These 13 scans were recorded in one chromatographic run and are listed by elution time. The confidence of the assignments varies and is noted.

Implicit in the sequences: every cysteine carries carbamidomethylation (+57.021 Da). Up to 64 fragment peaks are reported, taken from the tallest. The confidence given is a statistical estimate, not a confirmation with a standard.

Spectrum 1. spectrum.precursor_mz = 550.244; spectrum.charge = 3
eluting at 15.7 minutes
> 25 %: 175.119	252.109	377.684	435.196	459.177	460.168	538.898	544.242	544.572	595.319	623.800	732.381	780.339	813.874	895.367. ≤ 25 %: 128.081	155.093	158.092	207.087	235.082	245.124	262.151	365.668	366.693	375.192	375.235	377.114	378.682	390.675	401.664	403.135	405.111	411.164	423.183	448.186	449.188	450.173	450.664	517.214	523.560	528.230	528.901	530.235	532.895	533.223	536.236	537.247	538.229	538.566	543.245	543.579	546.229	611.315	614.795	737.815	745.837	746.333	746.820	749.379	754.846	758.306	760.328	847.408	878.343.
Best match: HNERQDDHGYISR plus a sodium ion in place of a proton (+21.982 Da), site not determined
P(correct): 90%
Close rivals: none
What each peak is: [(544.57, "p-NH3+++"), (732.38, "y6"), (459.18, "b7++"), (595.32, "y5"), (544.24, "p-H2O+++"), (175.12, "y1"), (435.20, "y7++"), (252.11, "b2"), (780.34, "b6"), (262.15, "y2"), (366.69, "y6++"), (375.24, "y3"), (245.12, "y2-NH3"), (158.09, "y1-NH3"), (450.66, "b7-NH3++"), (390.68, "b6++"), (235.08, "b2-NH3"), (450.17, "b7-H2O++"), (537.25, "b4")]

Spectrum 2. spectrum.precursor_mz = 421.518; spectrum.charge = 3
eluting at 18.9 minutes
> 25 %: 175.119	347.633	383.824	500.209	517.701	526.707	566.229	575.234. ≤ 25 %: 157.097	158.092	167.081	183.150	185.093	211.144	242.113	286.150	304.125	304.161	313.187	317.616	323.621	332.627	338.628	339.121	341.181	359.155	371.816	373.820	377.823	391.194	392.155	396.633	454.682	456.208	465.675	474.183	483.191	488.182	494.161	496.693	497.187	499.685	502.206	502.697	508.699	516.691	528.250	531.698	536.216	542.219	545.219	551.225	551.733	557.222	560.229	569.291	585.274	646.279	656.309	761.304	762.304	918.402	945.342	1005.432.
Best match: IPSGVDAGHSER and a calcium ion in place of two protons (+37.947 Da), position not fixed by the fragments
P(correct): 90%
Close rivals: none
What each peak is: [(575.23, "y11++"), (175.12, "y1"), (526.71, "y10++"), (383.82, "y11+++"), (566.23, "y11-H2O++"), (517.70, "y10-H2O++"), (391.19, "y3"), (157.10, "GV internal"), (185.09, "PS internal"), (286.15, "y2-H2O"), (483.19, "y9++"), (242.11, "PSG internal"), (396.63, "y7-NH3++"), (304.16, "y2"), (183.15, "a2"), (656.31, "y6"), (528.25, "y4"), (585.27, "y5"), (341.18, "PSGV internal"), (474.18, "y9-H2O++"), (167.08, "PS-H2O internal"), (158.09, "y1-NH3"), (454.68, "y8++"), (211.14, "b2")]

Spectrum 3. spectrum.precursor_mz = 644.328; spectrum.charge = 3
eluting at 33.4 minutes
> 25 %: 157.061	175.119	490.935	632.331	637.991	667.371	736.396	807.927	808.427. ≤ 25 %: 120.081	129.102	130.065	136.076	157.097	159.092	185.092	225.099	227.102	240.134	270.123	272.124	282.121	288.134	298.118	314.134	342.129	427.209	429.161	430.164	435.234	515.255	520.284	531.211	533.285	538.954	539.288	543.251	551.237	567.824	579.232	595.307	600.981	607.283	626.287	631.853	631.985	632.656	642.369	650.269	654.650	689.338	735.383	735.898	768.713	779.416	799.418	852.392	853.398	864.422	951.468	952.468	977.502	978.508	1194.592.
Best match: AFRGEQYVLEKGDYPR selected as M+3
P(correct): 90%
Close rivals: EWGSHAQTFQVQSIRR selected as M+1 [5%]
What each peak is for the leading candidate: [(175.12, "y1"), (136.08, "Y immonium"), (607.28, "y5"), (435.23, "y3"), (853.40, "b7 13C"), (735.38, "y6"), (852.39, "b7"), (120.08, "F immonium"), (689.34, "b6"), (864.42, "y7"), (978.51, "y8 13C"), (952.47, "b8 13C"), (951.47, "b8"), (977.50, "y8")]

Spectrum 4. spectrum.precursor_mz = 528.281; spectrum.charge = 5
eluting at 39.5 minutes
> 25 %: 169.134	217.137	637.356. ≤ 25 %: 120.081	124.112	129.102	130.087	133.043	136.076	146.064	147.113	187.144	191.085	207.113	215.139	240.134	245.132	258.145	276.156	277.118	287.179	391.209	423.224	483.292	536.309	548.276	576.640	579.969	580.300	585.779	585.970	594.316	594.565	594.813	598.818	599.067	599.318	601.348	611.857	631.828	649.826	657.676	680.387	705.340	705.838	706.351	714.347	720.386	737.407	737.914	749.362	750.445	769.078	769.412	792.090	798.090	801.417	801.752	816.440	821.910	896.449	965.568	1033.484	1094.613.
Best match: LMSFRPICSANHKESKITIFEK selected as M+1
P(correct): 99%
Close rivals: none
What each peak is: [(217.14, "a2"), (637.36, "y5"), (129.10, "y1-H2O"), (423.22, "y3"), (798.09, "y20+++"), (147.11, "y1"), (120.08, "F immonium"), (536.31, "y4"), (130.09, "y1-NH3"), (769.41, "y19+++ 13C"), (750.45, "y6"), (276.16, "y2"), (258.15, "y2-H2O"), (245.13, "b2"), (391.21, "SFR internal"), (816.44, "y14++"), (133.04, "C(cam) immonium"), (1094.61, "y9"), (611.86, "y10++"), (769.08, "y19+++"), (680.39, "y11++"), (483.29, "y8++"), (737.91, "y12++ 13C"), (737.41, "y12++"), (965.57, "y8"), (896.45, "y15++")]

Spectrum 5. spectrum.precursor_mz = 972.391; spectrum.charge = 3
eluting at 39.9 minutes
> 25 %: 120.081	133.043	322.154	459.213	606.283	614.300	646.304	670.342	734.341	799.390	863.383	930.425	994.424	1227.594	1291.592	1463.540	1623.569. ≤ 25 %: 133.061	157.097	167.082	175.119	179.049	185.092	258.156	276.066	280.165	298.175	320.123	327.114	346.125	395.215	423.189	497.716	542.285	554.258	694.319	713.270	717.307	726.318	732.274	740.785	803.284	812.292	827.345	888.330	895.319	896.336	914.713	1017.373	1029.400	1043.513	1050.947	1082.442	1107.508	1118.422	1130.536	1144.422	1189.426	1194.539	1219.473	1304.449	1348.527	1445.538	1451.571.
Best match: GDFN[Deamidated]GQMHETTEDCPSIMEQFHM[Oxidation]R selected as M+1
P(correct): 85%
Close rivals: none
What each peak is: [(120.08, "F immonium"), (994.42, "y7"), (930.43, "y7-CH4SO"), (646.30, "y10++"), (863.38, "y6"), (1291.59, "y10"), (1227.59, "y10-CH4SO"), (459.21, "y3"), (1623.57, "b14"), (734.34, "y5"), (799.39, "y6-CH4SO"), (1463.54, "b13"), (614.30, "y10-CH4SO++"), (322.15, "y2"), (606.28, "y4"), (133.04, "C(cam) immonium"), (670.34, "y5-CH4SO"), (497.72, "y7++"), (1107.51, "y8"), (395.22, "y3-CH4SO"), (1130.54, "y9-CH4SO"), (726.32, "y11++"), (185.09, "PS internal"), (175.12, "y1"), (1194.54, "y9"), (542.29, "y4-CH4SO"), (258.16, "y2-CH4SO"), (1043.51, "y8-CH4SO"), (167.08, "PS-H2O internal"), (694.32, "y11-CH4SO++"), (280.17, "PSI-H2O internal"), (732.27, "b13++"), (1118.42, "b10"), (1017.37, "b9"), (895.32, "b16-H2O++"), (888.33, "b8"), (914.71, "y22+++"), (276.07, "DC internal"), (554.26, "y8++"), (1082.44, "y17++"), (423.19, "y6-H2O++"), (298.18, "PSI internal"), (157.10, "PS-CO internal"), (320.12, "b3"), (803.28, "b14-H2O++"), (1219.47, "b11"), (812.29, "b14++"), (346.13, "TED internal"), (1445.54, "b13-H2O")]

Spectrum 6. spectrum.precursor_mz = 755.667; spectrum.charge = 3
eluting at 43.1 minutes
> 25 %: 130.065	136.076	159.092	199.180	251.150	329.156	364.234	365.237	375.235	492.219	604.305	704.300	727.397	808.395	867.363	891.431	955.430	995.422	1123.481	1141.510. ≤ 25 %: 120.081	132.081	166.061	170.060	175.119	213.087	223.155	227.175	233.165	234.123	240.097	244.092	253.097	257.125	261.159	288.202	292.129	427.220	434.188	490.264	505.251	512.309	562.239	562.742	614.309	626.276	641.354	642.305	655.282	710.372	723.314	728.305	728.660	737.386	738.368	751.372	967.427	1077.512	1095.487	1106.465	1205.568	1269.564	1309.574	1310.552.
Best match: RGDYPDYQQWM[Oxidation]GFNDSIR selected as M+1
P(correct): 99%
Close rivals: none
What each peak is: [(704.30, "b6"), (808.40, "y7"), (159.09, "W immonium"), (136.08, "Y immonium"), (1123.48, "b9"), (492.22, "b4"), (995.42, "b8"), (867.36, "b7"), (955.43, "y8"), (891.43, "y8-CH4SO"), (329.16, "b3"), (604.31, "y5"), (375.24, "y3"), (1141.51, "y9"), (1077.51, "y9-CH4SO"), (120.08, "F immonium"), (175.12, "y1"), (751.37, "y6"), (1095.49, "a9"), (292.13, "YQ internal"), (562.74, "y9-NH3++"), (655.28, "b10++"), (967.43, "a8"), (490.26, "y4"), (626.28, "y10-H2O++"), (562.24, "b9++"), (434.19, "b7++"), (1269.56, "y10"), (213.09, "PD internal"), (288.20, "y2"), (1205.57, "y10-CH4SO"), (257.13, "QQ internal")]

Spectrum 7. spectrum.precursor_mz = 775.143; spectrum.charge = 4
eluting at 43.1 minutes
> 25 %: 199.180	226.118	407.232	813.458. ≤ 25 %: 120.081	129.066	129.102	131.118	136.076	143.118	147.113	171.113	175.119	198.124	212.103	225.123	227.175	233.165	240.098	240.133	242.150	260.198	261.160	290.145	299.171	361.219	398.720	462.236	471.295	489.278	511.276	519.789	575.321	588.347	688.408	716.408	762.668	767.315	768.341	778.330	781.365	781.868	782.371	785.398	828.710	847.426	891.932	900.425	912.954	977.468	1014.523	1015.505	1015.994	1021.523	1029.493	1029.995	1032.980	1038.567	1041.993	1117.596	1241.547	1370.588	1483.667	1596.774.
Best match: GLQYLLEKGDYKDSGDFGAPQPQVQSVR selected as M+2
P(correct): 99%
Close rivals: none
What each peak is: [(813.46, "y7"), (226.12, "PQ internal"), (407.23, "y7++"), (199.18, "LL-CO internal"), (227.18, "LL internal"), (120.08, "F immonium"), (299.17, "b3"), (519.79, "y9++"), (588.35, "y5"), (242.15, "LQ internal"), (1038.57, "y9"), (198.12, "PQ-CO internal"), (511.28, "y9-NH3++"), (489.28, "y4"), (1030.00, "b19++ 13C"), (143.12, "a2"), (175.12, "y1"), (462.24, "b4"), (575.32, "b5"), (1029.49, "b19++"), (716.41, "y6"), (171.11, "b2"), (129.07, "GA internal"), (361.22, "y3"), (891.93, "b16++"), (398.72, "y7-NH3++"), (688.41, "b6"), (1117.60, "b10"), (136.08, "Y immonium")]

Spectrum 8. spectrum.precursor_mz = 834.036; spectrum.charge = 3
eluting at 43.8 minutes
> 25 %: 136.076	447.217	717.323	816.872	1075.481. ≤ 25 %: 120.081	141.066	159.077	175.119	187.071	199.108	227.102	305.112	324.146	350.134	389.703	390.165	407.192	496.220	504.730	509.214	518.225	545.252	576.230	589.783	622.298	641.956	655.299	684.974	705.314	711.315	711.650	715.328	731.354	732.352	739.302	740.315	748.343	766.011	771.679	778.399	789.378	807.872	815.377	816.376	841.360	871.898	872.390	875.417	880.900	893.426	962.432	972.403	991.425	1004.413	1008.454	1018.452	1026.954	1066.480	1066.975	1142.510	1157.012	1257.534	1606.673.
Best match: GEYPEYQHWMGLN[Deamidated]DRLSSCR selected as M+1
P(correct): 90%
Close rivals: none
What each peak is: [(136.08, "Y immonium"), (447.22, "y7++"), (717.32, "y17+++"), (1075.48, "y17++"), (816.87, "y13++"), (748.34, "y12++"), (771.68, "y18+++"), (187.07, "b2"), (962.43, "y15++"), (655.30, "y11++"), (227.10, "PE internal"), (504.73, "y8++"), (389.70, "y6++"), (893.43, "y7"), (880.90, "y14++"), (159.08, "a2"), (1066.98, "y17-NH3++"), (1026.95, "y16++"), (872.39, "y14-NH3++"), (589.78, "y10++"), (390.17, "EYP internal"), (175.12, "y1"), (199.11, "PE-CO internal"), (1066.48, "y17-H2O++"), (350.13, "b3"), (1157.01, "y18++"), (518.23, "PEYQ internal"), (778.40, "y6"), (622.30, "y5"), (1606.67, "b13"), (841.36, "PEYQHW internal"), (1004.41, "b8"), (1008.45, "y8"), (509.21, "y4"), (576.23, "b5"), (807.87, "y13-H2O++"), (875.42, "y7-H2O"), (324.15, "HW internal"), (871.90, "y14-H2O++"), (496.22, "y8-NH3++"), (991.43, "y8-NH3")]

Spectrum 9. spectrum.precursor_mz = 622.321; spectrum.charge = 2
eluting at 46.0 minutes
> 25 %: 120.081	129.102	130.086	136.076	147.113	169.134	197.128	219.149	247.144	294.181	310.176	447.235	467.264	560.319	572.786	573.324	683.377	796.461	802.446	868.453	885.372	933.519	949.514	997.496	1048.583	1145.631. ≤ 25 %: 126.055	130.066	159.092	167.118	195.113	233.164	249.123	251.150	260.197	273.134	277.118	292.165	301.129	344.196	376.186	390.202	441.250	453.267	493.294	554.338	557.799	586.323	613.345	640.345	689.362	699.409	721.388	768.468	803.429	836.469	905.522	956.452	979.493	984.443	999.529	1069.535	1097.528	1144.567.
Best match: VFEFGGPEVLK + a sodium ion in place of a proton (+21.982 Da) (site open)
P(correct): 90%
Close rivals: none
What each peak is: [(219.15, "a2"), (147.11, "y1"), (120.08, "F immonium"), (129.10, "y1-H2O"), (997.50, "y9"), (130.09, "y1-NH3"), (247.14, "b2"), (868.45, "y8"), (885.37, "b8"), (572.79, "y10++"), (1144.57, "y10"), (984.44, "b9"), (1069.54, "a10"), (721.39, "y7"), (260.20, "y2"), (1097.53, "b10"), (979.49, "y9-H2O"), (956.45, "a9"), (376.19, "b3")]

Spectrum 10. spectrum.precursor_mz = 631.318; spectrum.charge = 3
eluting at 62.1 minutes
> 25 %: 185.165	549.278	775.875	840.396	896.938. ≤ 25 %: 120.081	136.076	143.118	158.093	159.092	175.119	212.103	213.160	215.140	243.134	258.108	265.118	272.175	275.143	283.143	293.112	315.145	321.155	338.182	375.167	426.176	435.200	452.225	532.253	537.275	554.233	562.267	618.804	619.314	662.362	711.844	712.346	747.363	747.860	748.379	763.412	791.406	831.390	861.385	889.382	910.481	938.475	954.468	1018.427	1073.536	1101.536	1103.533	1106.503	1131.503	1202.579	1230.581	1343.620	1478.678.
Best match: no confident match

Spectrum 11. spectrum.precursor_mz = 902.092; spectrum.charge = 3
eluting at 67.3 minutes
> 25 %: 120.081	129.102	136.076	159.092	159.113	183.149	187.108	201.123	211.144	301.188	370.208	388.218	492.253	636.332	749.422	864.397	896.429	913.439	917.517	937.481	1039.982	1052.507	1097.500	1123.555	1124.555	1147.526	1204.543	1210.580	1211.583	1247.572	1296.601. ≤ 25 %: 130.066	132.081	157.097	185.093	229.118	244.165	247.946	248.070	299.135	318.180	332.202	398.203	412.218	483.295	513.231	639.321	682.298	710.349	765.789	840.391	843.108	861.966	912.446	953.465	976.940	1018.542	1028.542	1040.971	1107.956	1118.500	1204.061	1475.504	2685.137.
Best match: LPSNVDQSALSCSLSADGMLTFSGPK with a sodium ion in place of a proton (+21.982 Da) (unlocalised)
P(correct): 90%
Close rivals: none
What each peak is: [(120.08, "F immonium"), (1097.50, "y21++"), (1247.57, "y24++"), (937.48, "y9"), (1211.58, "y12 13C"), (1210.58, "y12"), (1052.51, "y10"), (864.40, "y25+++"), (301.19, "y3"), (183.15, "a2"), (129.10, "y1-H2O"), (749.42, "y7"), (388.22, "y4"), (211.14, "b2"), (370.21, "y4-H2O"), (1124.56, "y11 13C"), (896.43, "p-NH3+++"), (636.33, "y6"), (1123.56, "y11"), (398.20, "PSNV internal"), (1204.06, "y23++"), (299.14, "PSN internal"), (244.17, "y2"), (912.45, "y18-H2O++"), (412.22, "b4")]

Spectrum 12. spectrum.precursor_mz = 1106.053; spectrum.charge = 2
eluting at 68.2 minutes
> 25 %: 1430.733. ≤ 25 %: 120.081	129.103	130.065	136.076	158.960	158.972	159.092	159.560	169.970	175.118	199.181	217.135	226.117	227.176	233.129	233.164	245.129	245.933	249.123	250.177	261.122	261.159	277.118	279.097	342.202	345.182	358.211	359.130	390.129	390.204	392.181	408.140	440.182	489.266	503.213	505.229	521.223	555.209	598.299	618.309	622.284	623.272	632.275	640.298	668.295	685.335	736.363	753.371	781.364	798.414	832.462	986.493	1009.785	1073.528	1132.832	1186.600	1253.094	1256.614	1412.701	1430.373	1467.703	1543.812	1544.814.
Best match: FEYDLLPFLSSTISPYYR
P(correct): 99%
Close rivals: none
What each peak is: [(1430.73, "y12"), (136.08, "Y immonium"), (277.12, "b2"), (1073.53, "y9"), (120.08, "F immonium"), (555.21, "b4"), (392.18, "YDL internal"), (342.20, "DLL internal"), (640.30, "a5"), (685.34, "y5"), (668.30, "b5"), (598.30, "y4"), (1544.81, "y13 13C"), (1543.81, "y13"), (408.14, "EYD internal"), (175.12, "y1"), (986.49, "y8"), (249.12, "a2"), (233.13, "PY-CO internal"), (279.10, "YD internal"), (261.16, "FL internal"), (390.13, "EYD-H2O internal"), (440.18, "b3"), (521.22, "EYDL internal"), (1186.60, "y10"), (245.13, "PF internal"), (358.21, "LPF internal"), (227.18, "LL internal"), (217.14, "PF-CO internal"), (798.41, "y6"), (261.12, "PY internal"), (233.16, "FL-CO internal"), (199.18, "LL-CO internal")]

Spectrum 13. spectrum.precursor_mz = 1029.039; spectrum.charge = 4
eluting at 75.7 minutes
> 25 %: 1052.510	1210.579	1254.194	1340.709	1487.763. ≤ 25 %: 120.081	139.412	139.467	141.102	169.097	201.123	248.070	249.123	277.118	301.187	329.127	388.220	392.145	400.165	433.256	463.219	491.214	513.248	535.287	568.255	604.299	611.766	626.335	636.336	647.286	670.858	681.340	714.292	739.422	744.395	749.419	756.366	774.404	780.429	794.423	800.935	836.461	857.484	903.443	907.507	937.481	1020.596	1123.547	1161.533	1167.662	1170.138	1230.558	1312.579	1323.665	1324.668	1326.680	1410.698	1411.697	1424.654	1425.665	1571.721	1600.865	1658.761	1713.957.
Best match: FEDVLGLEEESLGSVPAPACALLLLFPLTAQHENFRK selected as M+2
P(correct): 90%
Close rivals: none
What each peak is: [(1254.19, "y22++"), (1340.71, "y11"), (1487.76, "y12"), (392.15, "b3"), (780.43, "y20+++"), (1170.14, "y20++"), (1600.87, "y13"), (774.40, "b7"), (626.34, "PACALL internal"), (604.30, "b5"), (836.46, "y22+++"), (277.12, "b2"), (120.08, "F immonium"), (169.10, "PA internal"), (491.21, "b4"), (670.86, "y11++"), (513.25, "PACAL internal"), (463.22, "a4"), (433.26, "y3-NH3"), (1230.56, "b11-H2O"), (1713.96, "y14"), (141.10, "PA-CO internal"), (744.40, "y12++"), (201.12, "SL internal"), (249.12, "a2"), (400.17, "APAC internal"), (903.44, "b8"), (857.48, "y14++"), (329.13, "PAC internal"), (1161.53, "b10"), (800.94, "y13++"), (568.26, "PAPACA internal")]

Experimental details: The biological material was derived from Bos taurus. Laser capture microdissection of three cortical regions; soluble and insoluble fractions prepared; reduction, alkylation, Lys-C/trypsin digestion; LC-MS/MS on Q Exactive Plus. Recorded for this sample: material: lens cortex (laser capture microdissected). The protease here was trypsin. Spectra from Q Exactive Plus, fragmentation method HCD.